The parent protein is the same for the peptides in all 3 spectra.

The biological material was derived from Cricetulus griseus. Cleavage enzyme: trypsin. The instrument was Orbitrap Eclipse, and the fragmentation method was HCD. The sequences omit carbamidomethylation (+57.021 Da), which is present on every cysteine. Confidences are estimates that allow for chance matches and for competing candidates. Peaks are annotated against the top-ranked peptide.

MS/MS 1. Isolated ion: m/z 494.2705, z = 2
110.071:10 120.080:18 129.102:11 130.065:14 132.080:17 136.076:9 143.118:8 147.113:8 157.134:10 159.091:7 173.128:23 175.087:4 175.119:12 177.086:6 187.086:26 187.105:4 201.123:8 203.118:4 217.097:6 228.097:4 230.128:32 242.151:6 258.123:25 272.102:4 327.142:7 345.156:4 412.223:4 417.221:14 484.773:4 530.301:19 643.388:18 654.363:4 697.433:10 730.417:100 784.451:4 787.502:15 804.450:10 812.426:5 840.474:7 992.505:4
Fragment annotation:
175.119 → y1
417.221 → y3
530.301 → y4
643.388 → y5
730.417 → y6
258.123 → b2
345.156 → b3
327.142 → b3-18
230.128 → a2
173.128 → int SL-28
201.123 → int SL
242.151 → int LQ
159.091 → W immonium
Suggested sequence: AWSLLQNR, probability 99%

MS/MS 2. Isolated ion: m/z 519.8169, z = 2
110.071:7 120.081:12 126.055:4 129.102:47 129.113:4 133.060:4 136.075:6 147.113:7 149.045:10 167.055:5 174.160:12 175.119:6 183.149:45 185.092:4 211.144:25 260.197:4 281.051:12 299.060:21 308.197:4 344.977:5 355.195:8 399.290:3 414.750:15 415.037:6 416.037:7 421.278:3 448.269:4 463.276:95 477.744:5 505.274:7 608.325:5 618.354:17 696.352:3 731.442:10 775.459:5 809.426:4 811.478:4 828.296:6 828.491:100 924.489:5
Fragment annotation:
175.119 → y1
505.274 → y5
618.354 → y6
731.442 → y7
828.491 → y8
414.750 → y8^2
463.276 → y9^2
211.144 → b2
308.197 → b3
421.278 → b4
811.478 → y8-17
775.459 → b8-18
183.149 → a2
129.113 → R immonium
Suggested sequence: LPPILTSAAR, probability 99%

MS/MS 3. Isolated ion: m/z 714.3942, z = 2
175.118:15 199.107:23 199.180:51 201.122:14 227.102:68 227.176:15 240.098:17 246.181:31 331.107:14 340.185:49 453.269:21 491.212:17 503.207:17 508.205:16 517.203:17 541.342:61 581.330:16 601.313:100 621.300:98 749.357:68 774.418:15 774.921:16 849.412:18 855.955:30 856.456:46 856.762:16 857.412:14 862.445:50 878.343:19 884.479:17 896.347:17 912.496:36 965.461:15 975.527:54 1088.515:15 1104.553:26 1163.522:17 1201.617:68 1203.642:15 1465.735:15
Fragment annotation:
175.118 → y1
621.300 → y5
749.357 → y6
862.445 → y7
975.527 → y8
1104.553 → y9
1201.617 → y10
601.313 → y10^2
227.176 → b2
453.269 → b4
199.180 → a2
199.107 → int PE-28
227.102 → int PE
340.185 → int LPE
581.330 → int PELLQ
Suggested sequence: LLPELLQPYGER, probability 99%

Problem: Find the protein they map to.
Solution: Bifunctional coenzyme A synthase (Coasy, G3HLX5).

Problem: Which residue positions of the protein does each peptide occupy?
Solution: LPPILTSAAR (22-31), LLPELLQPYGER (235-246), AWSLLQNR (547-554).

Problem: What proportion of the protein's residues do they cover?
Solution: That is 30 of 563 residues, so 5%.